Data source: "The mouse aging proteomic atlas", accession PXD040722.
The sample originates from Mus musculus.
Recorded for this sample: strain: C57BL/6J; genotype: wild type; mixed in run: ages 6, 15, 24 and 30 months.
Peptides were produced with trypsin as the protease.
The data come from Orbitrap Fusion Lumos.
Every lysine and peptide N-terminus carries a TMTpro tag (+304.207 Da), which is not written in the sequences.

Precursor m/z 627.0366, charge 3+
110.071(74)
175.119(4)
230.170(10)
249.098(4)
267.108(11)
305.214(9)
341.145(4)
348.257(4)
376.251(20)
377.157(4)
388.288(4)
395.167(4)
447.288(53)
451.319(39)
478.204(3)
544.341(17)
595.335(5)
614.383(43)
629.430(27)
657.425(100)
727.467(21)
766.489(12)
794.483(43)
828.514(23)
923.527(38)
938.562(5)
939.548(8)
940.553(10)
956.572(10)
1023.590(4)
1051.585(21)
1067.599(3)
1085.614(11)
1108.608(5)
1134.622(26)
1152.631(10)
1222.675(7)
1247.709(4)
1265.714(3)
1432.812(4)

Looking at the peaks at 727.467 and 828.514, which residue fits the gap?
Peak-to-peak difference 101.047; matches threonine (T), residue mass 101.048.

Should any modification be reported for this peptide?
Nope.

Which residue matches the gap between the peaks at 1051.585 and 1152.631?
Observed difference: 101.046. Matching residue: threonine (T). Residue mass: 101.048.

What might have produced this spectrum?
AAPIHEQTLYK
Posterior probability: 99%

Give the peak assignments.
mz,ion
110.071,imm. H
249.098,int. HE-H2O
267.108,int. HE
305.214,tag ion
348.257,a_1
376.251,b_1
377.157,int. HEQ-H2O
395.167,int. HEQ
447.288,b_2
451.319,y_1
544.341,b_3
614.383,y_2
629.430,a_4
657.425,b_4
727.467,y_3
766.489,a_5
794.483,b_5
828.514,y_4
923.527,b_6
938.562,y_5-H2O
939.548,y_5-NH3
956.572,y_5
1023.590,a_7
1051.585,b_7
1067.599,y_6-H2O
1085.614,y_6
1134.622,b_8-H2O
1152.631,b_8
1222.675,y_7
1247.709,b_9-H2O
1265.714,b_9
1432.812,y_9

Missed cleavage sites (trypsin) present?
No.